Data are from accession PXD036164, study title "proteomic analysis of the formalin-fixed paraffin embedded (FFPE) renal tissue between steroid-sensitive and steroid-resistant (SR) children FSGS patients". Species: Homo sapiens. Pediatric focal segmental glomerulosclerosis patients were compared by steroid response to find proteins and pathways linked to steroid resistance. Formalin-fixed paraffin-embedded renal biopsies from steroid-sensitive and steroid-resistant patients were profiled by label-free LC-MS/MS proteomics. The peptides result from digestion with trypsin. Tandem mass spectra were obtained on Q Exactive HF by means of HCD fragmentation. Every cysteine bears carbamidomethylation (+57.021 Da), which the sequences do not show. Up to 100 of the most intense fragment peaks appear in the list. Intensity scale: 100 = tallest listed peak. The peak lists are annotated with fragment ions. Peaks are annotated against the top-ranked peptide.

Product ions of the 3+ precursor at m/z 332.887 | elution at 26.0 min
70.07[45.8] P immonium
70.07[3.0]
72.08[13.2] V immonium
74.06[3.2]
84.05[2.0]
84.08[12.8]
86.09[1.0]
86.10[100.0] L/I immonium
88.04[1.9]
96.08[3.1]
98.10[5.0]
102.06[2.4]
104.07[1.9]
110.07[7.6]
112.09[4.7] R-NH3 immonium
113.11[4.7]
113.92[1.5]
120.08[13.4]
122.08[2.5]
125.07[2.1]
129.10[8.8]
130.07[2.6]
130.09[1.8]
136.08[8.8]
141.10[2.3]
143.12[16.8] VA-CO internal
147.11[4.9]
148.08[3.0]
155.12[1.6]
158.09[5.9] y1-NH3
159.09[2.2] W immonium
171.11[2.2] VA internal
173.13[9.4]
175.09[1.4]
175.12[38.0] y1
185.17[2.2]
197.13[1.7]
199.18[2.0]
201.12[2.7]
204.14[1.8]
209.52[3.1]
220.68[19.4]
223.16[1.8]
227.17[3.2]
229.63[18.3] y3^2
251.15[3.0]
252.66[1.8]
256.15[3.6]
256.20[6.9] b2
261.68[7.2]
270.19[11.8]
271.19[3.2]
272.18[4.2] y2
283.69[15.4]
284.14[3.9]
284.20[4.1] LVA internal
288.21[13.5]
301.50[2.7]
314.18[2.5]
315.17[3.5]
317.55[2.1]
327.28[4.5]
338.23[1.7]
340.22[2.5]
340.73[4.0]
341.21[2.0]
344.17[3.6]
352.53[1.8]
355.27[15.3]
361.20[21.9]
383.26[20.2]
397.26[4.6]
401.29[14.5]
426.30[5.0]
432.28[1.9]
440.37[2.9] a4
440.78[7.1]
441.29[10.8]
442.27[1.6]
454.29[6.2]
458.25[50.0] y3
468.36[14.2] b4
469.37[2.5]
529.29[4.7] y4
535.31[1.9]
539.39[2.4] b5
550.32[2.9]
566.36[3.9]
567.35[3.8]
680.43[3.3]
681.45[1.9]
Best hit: K(+14.02)LLVAWPR 90%
Modified residues: methylation on K1; Formula: C49H81N13O9; Monoisotopic mass: 995.6280 Da; Explained intensity: 47%; From protein: Prolactin-releasing peptide receptor (PRLHR, P49683); Location: 348-355; Protein's organism: Homo sapiens; Order taken from the database: K1-L2, L3-V4